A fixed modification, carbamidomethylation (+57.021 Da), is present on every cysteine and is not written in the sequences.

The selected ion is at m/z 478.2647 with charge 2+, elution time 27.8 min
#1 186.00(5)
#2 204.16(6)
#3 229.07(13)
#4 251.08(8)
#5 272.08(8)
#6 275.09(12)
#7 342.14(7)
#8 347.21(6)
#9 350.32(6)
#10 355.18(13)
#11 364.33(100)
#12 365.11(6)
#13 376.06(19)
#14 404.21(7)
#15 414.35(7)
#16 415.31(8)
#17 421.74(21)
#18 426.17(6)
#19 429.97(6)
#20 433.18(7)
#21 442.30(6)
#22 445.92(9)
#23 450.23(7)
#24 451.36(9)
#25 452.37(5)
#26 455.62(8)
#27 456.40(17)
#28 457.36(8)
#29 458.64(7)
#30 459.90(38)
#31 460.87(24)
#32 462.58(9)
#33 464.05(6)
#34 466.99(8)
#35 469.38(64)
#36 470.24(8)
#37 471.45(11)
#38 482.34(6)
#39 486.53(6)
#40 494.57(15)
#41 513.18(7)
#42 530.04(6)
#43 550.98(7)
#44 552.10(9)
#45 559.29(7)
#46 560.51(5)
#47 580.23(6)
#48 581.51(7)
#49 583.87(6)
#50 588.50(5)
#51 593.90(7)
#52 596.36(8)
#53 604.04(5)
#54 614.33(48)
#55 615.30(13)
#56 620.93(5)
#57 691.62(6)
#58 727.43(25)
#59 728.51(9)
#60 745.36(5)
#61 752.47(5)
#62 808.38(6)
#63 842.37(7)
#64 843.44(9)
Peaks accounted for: 204.16 y_2+, 229.07 b_2+, 275.09 y_3+, 342.14 b_3+, 355.18 y_7-H2O++, 364.33 y_7++, 376.06 y_4+, 421.74 y_8++, 469.38 prec-H2O++, 580.23 b_5+, 596.36 y_6-H2O+, 614.33 y_6+, 615.30 y_6+ isotope, 727.43 y_7+, 728.51 y_7+ isotope, 752.47 b_7+, 842.37 y_8+
Peptide: IDIHTTAGK
Probability: 0.99
Calculated monoisotopic mass: 954.5134 Da
Precursor error: +1.5 ppm
Cleavages seen: 6 of 8
Neutral mass: 954.515 Da
Cleavage: one end was not made by the enzyme

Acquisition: The sample was taken from Cutibacterium granulosum DSM 20700. Protease used: trypsin. Acquired on Orbitrap Fusion Lumos with CID. Fragment m/z values are accurate only to about 0.5.